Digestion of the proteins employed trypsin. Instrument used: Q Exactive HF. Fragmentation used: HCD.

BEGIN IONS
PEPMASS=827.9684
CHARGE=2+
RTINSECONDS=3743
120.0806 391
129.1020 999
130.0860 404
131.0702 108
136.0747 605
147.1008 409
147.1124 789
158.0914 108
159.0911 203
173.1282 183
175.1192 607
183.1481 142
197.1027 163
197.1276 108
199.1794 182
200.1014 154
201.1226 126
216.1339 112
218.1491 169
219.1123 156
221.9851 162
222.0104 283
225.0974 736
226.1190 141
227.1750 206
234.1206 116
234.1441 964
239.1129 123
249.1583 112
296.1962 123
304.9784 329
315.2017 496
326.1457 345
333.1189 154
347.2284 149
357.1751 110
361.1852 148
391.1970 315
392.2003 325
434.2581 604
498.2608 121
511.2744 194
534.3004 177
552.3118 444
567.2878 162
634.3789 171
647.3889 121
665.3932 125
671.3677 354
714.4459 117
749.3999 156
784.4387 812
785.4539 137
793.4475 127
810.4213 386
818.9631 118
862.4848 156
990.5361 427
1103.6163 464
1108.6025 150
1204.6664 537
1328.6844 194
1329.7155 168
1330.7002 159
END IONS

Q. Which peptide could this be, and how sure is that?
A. {"LLSHTIQLDSLSLSK": "firm"}

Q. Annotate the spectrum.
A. {"y1-H2O+": 129.1020, "y1-NH3+": 130.0860, "y1+": 147.1124, "a2+": 199.1794, "y2-H2O+": 216.1339, "b2+": 227.1750, "y2+": 234.1441, "b3-H2O+": 296.1962, "int. SHT": 326.1457, "y3+": 347.2284, "int. QLD": 357.1751, "y4+": 434.2581, "b5-H2O+": 534.3004, "b5+": 552.3118, "y6+": 634.3789, "b6-H2O+": 647.3889, "b6+": 665.3932, "y12++": 671.3677, "y7+": 749.3999, "b7+": 793.4475, "parent-H2O++": 818.9631, "y8+": 862.4848, "y9+": 990.5361, "y10+": 1103.6163, "b10+": 1108.6025, "y11+": 1204.6664}

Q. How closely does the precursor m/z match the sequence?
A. Calc. m/z 827.9723, error -4.8 ppm.

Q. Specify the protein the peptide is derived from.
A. PRAME like 3B (Pramel3b, J3QP96), residues 236 to 250 (not unique: other genes encoding it, 5).